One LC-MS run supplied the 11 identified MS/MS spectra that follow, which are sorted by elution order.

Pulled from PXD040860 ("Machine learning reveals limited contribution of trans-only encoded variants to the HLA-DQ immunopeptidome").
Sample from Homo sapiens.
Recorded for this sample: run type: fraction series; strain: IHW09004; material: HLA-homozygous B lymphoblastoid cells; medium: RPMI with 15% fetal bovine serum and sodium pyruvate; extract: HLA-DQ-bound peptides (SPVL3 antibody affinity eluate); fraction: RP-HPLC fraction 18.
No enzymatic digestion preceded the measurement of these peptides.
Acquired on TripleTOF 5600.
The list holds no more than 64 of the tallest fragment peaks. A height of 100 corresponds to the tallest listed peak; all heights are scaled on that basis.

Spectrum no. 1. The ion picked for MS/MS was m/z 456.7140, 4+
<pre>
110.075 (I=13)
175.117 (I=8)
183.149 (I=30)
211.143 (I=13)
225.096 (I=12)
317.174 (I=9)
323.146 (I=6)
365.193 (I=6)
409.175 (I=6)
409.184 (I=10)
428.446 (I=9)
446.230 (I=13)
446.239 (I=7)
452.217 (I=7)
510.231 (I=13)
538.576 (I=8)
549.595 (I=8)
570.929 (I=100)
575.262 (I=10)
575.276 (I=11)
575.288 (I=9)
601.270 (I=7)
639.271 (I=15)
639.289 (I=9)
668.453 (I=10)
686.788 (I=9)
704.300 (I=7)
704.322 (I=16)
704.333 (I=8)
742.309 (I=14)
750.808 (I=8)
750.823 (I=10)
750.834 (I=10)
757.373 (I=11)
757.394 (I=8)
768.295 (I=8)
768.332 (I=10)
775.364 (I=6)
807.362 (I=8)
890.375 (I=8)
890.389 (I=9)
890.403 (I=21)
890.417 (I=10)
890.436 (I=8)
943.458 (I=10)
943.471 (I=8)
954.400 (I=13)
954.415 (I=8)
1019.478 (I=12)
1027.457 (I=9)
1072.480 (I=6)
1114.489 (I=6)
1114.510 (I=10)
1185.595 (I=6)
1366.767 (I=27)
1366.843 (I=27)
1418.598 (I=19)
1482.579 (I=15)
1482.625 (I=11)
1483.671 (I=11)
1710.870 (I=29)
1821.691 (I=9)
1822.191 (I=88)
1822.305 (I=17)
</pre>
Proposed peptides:
- IPIQGHSHWEETSM(ox)R, 99%
Mass error: -8.3 ppm; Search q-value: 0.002; Protein: Globoside alpha-1,3-N-acetylgalactosaminyltransferase 1 (GBGT1, Q8N5D6)
Peak annotations: [(175.117, "y1+"), (409.184, "y3+"), (510.231, "y4+"), (639.271, "y5+"), (768.332, "y6+"), (954.400, "y7+"), (686.788, "y11++"), (750.823, "y12++"), (807.362, "y13++"), (538.576, "y13+++"), (570.929, "y14+++"), (428.446, "y14++++"), (211.143, "b2+"), (1185.595, "b10+"), (446.239, "y4-CH4SO+"), (575.276, "y5-CH4SO+"), (704.322, "y6-CH4SO+"), (890.403, "y7-CH4SO+"), (1027.457, "y8-CH4SO+"), (1114.489, "y9-CH4SO+"), (1482.625, "y12-H2O+"), (742.309, "y12-NH3++"), (775.364, "y13-CH4SO++"), (183.149, "a2+"), (452.217, "parent-H2O++++"), (323.146, "QGH internal")]

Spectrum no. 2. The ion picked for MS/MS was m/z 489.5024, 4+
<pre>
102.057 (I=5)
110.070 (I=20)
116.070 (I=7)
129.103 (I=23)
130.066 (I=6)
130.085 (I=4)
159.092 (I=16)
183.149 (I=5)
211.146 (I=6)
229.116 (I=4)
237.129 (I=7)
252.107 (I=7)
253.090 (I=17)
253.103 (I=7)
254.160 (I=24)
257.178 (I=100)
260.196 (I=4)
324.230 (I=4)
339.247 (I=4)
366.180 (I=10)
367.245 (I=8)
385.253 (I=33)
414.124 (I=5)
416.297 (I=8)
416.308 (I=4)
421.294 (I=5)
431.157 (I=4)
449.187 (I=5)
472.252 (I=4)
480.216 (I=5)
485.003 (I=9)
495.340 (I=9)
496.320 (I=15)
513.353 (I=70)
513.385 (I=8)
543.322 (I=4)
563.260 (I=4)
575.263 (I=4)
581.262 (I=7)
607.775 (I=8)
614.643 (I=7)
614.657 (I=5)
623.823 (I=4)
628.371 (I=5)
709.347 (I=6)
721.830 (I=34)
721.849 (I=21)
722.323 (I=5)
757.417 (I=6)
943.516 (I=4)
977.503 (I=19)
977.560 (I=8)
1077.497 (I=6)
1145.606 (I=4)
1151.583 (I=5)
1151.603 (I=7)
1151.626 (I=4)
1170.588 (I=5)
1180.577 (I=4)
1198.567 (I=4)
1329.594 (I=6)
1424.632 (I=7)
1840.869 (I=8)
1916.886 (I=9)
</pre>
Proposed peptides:
- IDHNTKTTTWEDPRLK, 99%
Mass error: -5.3 ppm; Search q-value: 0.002
Peak annotations: [(260.196, "y2+"), (416.297, "y3+"), (513.353, "y4+"), (257.178, "y4++"), (628.371, "y5+"), (757.417, "y6+"), (943.516, "y7+"), (472.252, "y7++"), (1145.606, "y9+"), (623.823, "y10++"), (614.643, "y15+++"), (229.116, "b2+"), (366.180, "b3+"), (480.216, "b4+"), (581.262, "b5+"), (709.347, "b6+"), (237.129, "b6+++"), (1198.567, "b10+"), (721.830, "b12++"), (129.103, "y1-H2O+"), (130.085, "y1-NH3+"), (495.340, "y4-H2O+"), (496.320, "y4-NH3+"), (563.260, "b5-H2O+"), (1180.577, "b10-H2O+"), (1424.632, "b12-H2O+"), (1170.588, "a10+"), (485.003, "parent-H2O++++"), (252.107, "HN internal"), (253.090, "DH internal"), (254.160, "PR internal"), (367.245, "PRL internal"), (431.157, "WED internal"), (102.057, "Imm-E"), (110.070, "Imm-H"), (159.092, "Imm-W"), (722.323, "b12++ M+1")]

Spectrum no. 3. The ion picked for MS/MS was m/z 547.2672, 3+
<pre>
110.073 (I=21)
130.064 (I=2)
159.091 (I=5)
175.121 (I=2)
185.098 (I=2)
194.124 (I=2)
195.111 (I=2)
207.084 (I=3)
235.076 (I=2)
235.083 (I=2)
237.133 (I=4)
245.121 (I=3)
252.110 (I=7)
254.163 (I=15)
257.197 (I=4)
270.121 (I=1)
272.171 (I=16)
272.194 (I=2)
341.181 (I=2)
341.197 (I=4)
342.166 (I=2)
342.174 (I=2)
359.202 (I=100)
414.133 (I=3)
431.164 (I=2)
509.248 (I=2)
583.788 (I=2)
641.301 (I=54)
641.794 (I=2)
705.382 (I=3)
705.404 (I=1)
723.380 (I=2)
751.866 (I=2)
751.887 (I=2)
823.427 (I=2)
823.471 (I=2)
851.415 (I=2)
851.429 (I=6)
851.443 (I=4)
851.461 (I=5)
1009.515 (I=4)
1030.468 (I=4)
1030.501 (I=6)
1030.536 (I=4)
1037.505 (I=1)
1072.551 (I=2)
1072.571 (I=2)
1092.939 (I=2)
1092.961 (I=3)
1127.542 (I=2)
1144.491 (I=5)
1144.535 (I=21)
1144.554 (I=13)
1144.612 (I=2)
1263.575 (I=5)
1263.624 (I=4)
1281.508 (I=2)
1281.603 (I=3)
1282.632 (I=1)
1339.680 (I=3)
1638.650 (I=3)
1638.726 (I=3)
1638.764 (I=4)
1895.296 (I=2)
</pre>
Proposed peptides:
- HNTRITQWEDPRS, 99%
Mass error: -4.0 ppm; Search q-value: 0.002; Protein: E3 ubiquitin-protein ligase Itchy homolog (ITCH, Q96J02)
Peak annotations: [(359.202, "y3+"), (751.866, "y12++"), (252.110, "b2+"), (509.248, "b4+"), (723.380, "b6+"), (851.443, "b7+"), (1037.505, "b8+"), (583.788, "b9++"), (1281.603, "b10+"), (641.301, "b10++"), (245.121, "y2-NH3+"), (341.197, "y3-H2O+"), (342.174, "y3-NH3+"), (235.083, "b2-NH3+"), (705.382, "b6-H2O+"), (1263.575, "b10-H2O+"), (1009.515, "a8+"), (254.163, "PR internal"), (110.073, "Imm-H"), (159.091, "Imm-W"), (641.794, "b10++ M+1")]

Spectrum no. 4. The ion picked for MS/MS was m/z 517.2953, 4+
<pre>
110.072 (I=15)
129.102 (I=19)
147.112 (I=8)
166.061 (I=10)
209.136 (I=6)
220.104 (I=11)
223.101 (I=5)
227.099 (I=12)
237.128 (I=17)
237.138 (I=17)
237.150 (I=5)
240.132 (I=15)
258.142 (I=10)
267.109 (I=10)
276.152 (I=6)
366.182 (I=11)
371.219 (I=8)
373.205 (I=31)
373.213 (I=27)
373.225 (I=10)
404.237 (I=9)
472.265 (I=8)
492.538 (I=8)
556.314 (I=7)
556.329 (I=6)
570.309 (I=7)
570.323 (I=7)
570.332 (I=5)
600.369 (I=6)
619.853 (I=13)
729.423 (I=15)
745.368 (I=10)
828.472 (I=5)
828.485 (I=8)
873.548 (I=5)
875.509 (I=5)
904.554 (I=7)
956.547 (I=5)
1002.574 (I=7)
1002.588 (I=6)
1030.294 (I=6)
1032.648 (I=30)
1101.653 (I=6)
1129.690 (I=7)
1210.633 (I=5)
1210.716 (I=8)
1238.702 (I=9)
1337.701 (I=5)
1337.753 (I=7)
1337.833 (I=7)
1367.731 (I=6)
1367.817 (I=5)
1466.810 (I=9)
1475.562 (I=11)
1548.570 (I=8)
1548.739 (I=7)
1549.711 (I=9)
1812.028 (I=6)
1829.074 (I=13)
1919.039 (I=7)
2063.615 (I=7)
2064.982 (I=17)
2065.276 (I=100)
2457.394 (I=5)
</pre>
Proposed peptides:
- VHEVKLRNYVVEKVPEK, 99%
Mass error: -7.9 ppm; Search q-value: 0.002; Protein: L-amino-acid oxidase (IL4I1, Q96RQ9)
Peak annotations: [(147.112, "y1+"), (276.152, "y2+"), (373.205, "y3+"), (472.265, "y4+"), (600.369, "y5+"), (729.423, "y6+"), (828.485, "y7+"), (492.538, "y16++++"), (237.138, "b2+"), (366.182, "b3+"), (570.323, "b9++"), (1238.702, "b10+"), (619.853, "b10++"), (1337.753, "b11+"), (1466.810, "b12+"), (129.102, "y1-H2O+"), (258.142, "y2-H2O+"), (1812.028, "y15-H2O+"), (209.136, "a2+"), (1210.716, "a10+"), (110.072, "Imm-H")]

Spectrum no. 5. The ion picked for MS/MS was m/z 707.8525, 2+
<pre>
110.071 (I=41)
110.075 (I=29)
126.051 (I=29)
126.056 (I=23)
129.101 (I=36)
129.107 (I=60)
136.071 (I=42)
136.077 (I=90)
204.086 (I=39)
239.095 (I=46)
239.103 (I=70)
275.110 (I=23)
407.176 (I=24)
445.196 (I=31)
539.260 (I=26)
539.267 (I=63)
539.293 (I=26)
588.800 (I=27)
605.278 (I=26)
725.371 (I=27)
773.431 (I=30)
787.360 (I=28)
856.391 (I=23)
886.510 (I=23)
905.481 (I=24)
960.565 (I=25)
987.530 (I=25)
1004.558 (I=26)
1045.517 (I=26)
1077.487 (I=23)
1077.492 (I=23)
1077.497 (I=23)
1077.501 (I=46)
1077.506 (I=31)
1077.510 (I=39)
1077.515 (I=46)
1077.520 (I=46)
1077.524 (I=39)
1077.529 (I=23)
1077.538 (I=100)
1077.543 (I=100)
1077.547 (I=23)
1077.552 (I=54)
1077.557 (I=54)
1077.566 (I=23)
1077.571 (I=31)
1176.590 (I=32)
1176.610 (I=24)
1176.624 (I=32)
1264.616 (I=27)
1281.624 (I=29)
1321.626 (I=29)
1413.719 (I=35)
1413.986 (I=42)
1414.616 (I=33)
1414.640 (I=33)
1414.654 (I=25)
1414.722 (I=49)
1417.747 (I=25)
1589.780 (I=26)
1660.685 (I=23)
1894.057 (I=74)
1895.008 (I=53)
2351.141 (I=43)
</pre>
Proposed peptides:
- RKIQESYGDVYG, 90%
Mass error: +1.1 ppm; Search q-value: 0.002; Protein: Plasma membrane calcium-transporting ATPase 1 (ATP2B1, P20020)
Peak annotations: [(239.103, "y2+"), (905.481, "b7+"), (1077.529, "b9+"), (539.267, "b9++"), (1176.610, "b10+"), (588.800, "b10++"), (1321.626, "b11-H2O+"), (136.077, "Imm-Y")]

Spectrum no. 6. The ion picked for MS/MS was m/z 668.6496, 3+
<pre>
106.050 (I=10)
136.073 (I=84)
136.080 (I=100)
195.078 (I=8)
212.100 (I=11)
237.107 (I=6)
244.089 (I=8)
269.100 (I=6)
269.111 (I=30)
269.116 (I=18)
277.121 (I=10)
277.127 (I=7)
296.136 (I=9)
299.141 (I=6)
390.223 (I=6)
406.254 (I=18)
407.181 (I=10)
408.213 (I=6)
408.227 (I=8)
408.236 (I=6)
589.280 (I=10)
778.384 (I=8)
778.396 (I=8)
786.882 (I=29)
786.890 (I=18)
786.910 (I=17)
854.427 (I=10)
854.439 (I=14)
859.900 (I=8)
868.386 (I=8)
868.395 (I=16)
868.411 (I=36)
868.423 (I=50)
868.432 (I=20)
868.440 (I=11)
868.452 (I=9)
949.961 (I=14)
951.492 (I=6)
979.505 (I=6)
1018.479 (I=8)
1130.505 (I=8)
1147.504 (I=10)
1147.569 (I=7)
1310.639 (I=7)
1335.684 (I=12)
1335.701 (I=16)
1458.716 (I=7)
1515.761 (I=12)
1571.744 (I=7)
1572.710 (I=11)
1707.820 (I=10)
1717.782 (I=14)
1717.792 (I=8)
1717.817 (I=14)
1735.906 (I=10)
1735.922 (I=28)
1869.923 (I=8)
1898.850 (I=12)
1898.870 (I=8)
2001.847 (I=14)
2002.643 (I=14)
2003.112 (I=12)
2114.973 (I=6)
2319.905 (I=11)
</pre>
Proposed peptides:
- NPTIKKNAEFEDQGYYS, 90%
Mass error: -0.1 ppm; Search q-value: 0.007; Protein: Interleukin-18 receptor 1 (IL18R1, Q13478)
Peak annotations: [(106.050, "y1+"), (269.111, "y2+"), (212.100, "b2+"), (1515.761, "b13+"), (1572.710, "b14+"), (786.890, "b14++"), (868.423, "b15++"), (1898.870, "b16+"), (949.961, "b16++"), (195.078, "b2-NH3+"), (408.227, "b4-H2O+"), (390.223, "b7-NH3++"), (979.505, "b9-NH3+"), (778.384, "b14-NH3++"), (1717.817, "b15-H2O+"), (859.900, "b15-NH3++"), (136.073, "Imm-Y")]

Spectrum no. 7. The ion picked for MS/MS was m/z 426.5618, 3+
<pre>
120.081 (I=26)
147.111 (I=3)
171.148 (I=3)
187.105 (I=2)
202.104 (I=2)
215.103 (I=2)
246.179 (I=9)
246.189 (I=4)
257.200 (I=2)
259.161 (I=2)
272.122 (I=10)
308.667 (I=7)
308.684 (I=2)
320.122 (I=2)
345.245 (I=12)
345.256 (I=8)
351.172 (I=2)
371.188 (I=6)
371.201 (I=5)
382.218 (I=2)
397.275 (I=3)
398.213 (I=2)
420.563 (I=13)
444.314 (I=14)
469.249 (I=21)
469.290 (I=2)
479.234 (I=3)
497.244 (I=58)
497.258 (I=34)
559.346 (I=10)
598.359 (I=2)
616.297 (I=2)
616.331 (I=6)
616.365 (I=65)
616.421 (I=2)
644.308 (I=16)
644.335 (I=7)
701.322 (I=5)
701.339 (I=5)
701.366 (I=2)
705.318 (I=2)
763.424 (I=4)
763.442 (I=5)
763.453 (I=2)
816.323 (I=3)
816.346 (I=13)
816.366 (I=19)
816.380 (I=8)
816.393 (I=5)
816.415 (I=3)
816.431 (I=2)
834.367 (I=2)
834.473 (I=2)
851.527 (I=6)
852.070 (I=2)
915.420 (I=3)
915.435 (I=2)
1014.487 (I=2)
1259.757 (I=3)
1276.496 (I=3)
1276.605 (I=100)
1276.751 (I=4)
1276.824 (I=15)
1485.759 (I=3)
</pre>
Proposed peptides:
- EGTRAFGDVVVK, 99%
Mass error: -10.9 ppm; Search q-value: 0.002; Protein: Receptor-type tyrosine-protein phosphatase C (PTPRC, P08575)
Peak annotations: [(147.111, "y1+"), (246.179, "y2+"), (345.245, "y3+"), (444.314, "y4+"), (559.346, "y5+"), (616.365, "y6+"), (308.684, "y6++"), (763.442, "y7+"), (382.218, "y7++"), (834.473, "y8+"), (834.367, "b8+"), (598.359, "y6-H2O+"), (497.244, "b5-H2O+"), (644.308, "b6-H2O+"), (701.339, "b7-H2O+"), (351.172, "b7-H2O++"), (816.366, "b8-H2O+"), (915.435, "b9-H2O+"), (1014.487, "b10-H2O+"), (420.563, "parent-H2O+++"), (187.105, "DV-CO internal"), (215.103, "DV internal"), (272.122, "GDV internal"), (320.122, "FGD internal"), (371.188, "GDVV internal"), (120.081, "Imm-F")]

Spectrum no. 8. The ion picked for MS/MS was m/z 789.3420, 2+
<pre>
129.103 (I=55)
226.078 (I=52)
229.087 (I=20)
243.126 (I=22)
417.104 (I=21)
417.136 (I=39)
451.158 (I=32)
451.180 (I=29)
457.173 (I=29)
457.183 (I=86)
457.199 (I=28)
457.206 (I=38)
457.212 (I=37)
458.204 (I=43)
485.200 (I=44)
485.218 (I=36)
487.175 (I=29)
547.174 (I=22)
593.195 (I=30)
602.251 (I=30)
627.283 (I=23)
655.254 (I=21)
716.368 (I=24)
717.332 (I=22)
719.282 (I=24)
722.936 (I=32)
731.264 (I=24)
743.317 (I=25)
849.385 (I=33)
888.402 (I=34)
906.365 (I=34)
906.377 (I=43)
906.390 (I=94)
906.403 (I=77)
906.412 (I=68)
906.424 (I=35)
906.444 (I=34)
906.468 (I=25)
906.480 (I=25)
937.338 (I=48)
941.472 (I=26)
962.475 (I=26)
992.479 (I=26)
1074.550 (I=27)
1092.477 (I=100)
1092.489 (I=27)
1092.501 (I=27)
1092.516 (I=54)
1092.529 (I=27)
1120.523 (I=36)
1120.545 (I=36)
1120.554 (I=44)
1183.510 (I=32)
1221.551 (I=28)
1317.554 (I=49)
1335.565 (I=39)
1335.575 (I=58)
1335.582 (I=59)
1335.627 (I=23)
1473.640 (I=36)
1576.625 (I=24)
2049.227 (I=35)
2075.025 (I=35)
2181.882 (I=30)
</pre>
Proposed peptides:
- NQNEWGDEDLETK, 90%
Mass error: +3.4 ppm; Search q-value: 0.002; Protein: Neurogenic locus notch homolog protein 1 (NOTCH1, P46531)
Peak annotations: [(849.385, "y7+"), (906.403, "y8+"), (1092.489, "y9+"), (1221.551, "y10+"), (1335.565, "y11+"), (129.103, "y1-H2O+"), (717.332, "y6-NH3+"), (888.402, "y8-H2O+"), (602.251, "y10-H2O++"), (1317.554, "y11-H2O+"), (226.078, "b2-NH3+"), (655.254, "b5-NH3+")]

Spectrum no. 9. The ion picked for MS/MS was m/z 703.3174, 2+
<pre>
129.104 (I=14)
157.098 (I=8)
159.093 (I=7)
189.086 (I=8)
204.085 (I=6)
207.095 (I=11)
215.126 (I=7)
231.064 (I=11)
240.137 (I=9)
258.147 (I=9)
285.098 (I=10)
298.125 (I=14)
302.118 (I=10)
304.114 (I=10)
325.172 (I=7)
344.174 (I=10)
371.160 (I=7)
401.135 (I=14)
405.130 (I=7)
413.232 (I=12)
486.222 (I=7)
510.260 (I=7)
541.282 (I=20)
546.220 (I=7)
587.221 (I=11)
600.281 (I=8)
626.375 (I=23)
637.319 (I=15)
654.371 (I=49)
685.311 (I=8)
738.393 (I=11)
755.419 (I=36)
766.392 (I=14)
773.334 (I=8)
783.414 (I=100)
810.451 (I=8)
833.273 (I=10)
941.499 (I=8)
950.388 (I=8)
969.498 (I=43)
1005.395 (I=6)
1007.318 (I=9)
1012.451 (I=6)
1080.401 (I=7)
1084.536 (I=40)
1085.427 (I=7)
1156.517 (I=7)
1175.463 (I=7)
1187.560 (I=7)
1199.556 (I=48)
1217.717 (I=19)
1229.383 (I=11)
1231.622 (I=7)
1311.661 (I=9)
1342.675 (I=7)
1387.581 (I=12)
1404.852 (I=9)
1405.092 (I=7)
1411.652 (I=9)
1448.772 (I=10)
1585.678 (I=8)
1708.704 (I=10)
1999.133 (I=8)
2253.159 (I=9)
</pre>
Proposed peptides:
- RQQQLEWDDST, 98%
Mass error: -4.8 ppm; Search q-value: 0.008; Protein: Calsyntenin-1 (CLSTN1, O94985)
Peak annotations: [(207.095, "y2+"), (413.232, "b3+"), (541.282, "b4+"), (654.371, "b5+"), (783.414, "b6+"), (969.498, "b7+"), (1084.536, "b8+"), (1199.556, "b9+"), (600.281, "b9++"), (189.086, "y2-H2O+"), (304.114, "y3-H2O+"), (766.392, "b6-NH3+"), (626.375, "a5+"), (755.419, "a6+"), (941.499, "a7+"), (231.064, "DD internal"), (302.118, "WD internal"), (159.093, "Imm-W")]

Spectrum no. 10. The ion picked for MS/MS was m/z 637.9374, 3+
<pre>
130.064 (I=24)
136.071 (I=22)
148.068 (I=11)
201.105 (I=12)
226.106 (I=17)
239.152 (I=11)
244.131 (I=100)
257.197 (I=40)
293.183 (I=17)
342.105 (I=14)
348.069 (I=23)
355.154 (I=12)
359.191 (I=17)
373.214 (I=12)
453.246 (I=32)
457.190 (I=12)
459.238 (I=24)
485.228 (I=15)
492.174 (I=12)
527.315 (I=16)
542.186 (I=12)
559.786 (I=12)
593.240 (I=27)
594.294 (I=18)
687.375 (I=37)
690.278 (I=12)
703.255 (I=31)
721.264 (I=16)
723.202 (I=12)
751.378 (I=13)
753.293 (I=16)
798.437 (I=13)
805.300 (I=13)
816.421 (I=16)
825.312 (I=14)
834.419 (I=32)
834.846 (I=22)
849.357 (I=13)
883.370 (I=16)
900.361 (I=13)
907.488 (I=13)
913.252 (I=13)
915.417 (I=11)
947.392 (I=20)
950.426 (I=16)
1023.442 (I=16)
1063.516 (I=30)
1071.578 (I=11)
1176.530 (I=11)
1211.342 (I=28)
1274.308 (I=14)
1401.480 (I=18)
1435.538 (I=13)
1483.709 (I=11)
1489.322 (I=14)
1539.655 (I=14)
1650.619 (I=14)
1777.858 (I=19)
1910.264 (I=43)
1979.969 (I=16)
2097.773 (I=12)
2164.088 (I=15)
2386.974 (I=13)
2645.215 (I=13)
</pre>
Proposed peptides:
- LKTQTDFNDMEDDDPQ, 90%
Mass error: +3.3 ppm; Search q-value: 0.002; Protein: Importin-5 (IPO5, O00410)
Peak annotations: [(244.131, "y2+"), (687.375, "b6+"), (1063.516, "b9+"), (834.846, "b14++"), (883.370, "b15++"), (816.421, "b7-H2O+"), (1176.530, "b10-H2O+"), (492.174, "DFND internal")]

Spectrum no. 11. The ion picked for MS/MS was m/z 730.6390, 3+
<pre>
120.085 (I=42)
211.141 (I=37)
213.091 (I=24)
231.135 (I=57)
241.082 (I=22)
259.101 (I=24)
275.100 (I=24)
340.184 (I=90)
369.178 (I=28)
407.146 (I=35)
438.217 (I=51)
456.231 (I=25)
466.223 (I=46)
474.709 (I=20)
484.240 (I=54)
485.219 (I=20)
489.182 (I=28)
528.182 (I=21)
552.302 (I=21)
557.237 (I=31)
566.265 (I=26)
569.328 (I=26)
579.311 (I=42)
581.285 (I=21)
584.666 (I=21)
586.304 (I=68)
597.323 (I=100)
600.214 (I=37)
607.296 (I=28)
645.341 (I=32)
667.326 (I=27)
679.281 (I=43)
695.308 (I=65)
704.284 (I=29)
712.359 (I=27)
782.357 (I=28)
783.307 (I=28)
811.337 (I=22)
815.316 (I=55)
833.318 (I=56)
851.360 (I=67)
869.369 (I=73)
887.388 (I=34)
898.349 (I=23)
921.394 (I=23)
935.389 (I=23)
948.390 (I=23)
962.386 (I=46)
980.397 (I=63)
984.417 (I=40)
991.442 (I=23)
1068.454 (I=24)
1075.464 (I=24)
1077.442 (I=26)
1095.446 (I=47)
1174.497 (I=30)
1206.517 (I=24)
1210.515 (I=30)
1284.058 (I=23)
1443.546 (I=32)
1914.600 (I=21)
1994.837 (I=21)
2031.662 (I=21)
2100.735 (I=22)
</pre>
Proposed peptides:
- EEETETNFPEPPQDQESSP, 90%
Mass error: +1.4 ppm; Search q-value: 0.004; Protein: B-lymphocyte antigen CD20 (MS4A1, P11836)
Peak annotations: [(887.388, "y8+"), (984.417, "y9+"), (1210.515, "y11+"), (259.101, "b2+"), (489.182, "b4+"), (833.318, "b7+"), (980.397, "b8+"), (1077.442, "b9+"), (1206.517, "b10+"), (869.369, "y8-H2O+"), (1095.446, "y10-H2O+"), (241.082, "b2-H2O+"), (600.214, "b5-H2O+"), (815.316, "b7-H2O+"), (962.386, "b8-H2O+"), (566.265, "PPQDQ internal"), (695.308, "PPQDQE internal")]